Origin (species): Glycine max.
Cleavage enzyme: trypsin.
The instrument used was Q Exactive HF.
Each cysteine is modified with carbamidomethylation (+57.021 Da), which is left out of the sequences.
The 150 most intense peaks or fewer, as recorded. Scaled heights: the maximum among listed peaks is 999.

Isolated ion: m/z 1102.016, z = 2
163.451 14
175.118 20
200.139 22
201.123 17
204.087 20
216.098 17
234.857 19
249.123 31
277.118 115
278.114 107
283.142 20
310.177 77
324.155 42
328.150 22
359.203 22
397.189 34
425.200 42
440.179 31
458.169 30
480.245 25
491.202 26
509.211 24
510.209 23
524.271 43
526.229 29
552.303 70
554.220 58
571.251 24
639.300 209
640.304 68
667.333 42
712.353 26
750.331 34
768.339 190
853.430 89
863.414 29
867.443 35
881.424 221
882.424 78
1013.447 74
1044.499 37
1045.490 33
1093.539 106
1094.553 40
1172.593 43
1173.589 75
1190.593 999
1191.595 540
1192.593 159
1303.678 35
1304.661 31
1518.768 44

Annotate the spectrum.
y(2) 310.177, y(4) 552.303, y(5) 667.333, y(7) 867.443, y(9) 1093.539, y(10) 1190.593, y(11) 1303.678, y(13) 1518.768, b(3) 278.114, b(5) 554.220, b(9) 1013.447, y(10)-H2O 1172.593, y(15)-NH3++ 881.424, a(5) 526.229, TV internal 201.123, TN internal 216.098, FE-CO internal 249.123, FE internal 277.118, PPE internal 324.155, PET internal 328.150, PPET internal 425.200, YFE internal 440.179, PPETV internal 524.271, PPETVD internal 639.300, PPETVD internal M+1 640.304, y(10) M+1 1191.595, y(10) M+2 1192.593

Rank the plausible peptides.
GGYFEMTNIPPETVDEIYK [almost certain, 99%]